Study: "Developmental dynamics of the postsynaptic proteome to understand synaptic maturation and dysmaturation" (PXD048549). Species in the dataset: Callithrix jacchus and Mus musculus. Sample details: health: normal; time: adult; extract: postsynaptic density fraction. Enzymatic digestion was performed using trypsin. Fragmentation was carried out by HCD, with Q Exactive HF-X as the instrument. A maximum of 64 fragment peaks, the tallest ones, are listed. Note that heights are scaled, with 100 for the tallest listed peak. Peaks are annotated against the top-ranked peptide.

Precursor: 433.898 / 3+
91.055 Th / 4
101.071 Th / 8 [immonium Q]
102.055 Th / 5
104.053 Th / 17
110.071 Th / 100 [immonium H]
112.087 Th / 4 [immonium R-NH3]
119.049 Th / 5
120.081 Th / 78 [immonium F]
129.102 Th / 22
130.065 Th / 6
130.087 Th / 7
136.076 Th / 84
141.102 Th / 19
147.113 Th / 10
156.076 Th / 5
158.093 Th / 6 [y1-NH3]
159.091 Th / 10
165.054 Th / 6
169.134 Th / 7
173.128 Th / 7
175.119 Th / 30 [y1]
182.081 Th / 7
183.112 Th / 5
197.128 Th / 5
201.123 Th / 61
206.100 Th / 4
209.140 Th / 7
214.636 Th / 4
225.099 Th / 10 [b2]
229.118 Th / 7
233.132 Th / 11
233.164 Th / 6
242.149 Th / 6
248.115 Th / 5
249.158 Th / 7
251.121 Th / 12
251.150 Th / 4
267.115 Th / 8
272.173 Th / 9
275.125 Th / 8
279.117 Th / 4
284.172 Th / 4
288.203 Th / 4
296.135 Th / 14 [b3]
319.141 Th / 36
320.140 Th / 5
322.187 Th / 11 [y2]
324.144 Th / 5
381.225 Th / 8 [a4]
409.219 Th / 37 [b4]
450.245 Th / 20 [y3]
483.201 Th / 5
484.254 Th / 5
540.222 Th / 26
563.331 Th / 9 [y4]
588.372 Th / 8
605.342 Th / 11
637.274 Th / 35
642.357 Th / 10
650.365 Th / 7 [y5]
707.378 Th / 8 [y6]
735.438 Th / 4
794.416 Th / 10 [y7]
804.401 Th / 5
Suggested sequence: HSALPSGSLQFR
Estimated probability: 99%
Modifications: none | Theoretical neutral mass: 1298.6731 Da | Bond coverage: 10 of 11 | From protein: Protein turtle homolog B (IGSF9B, A0A2R8MJE3) | Protein's organism: Callithrix jacchus | Neutral mass: 1298.672 Da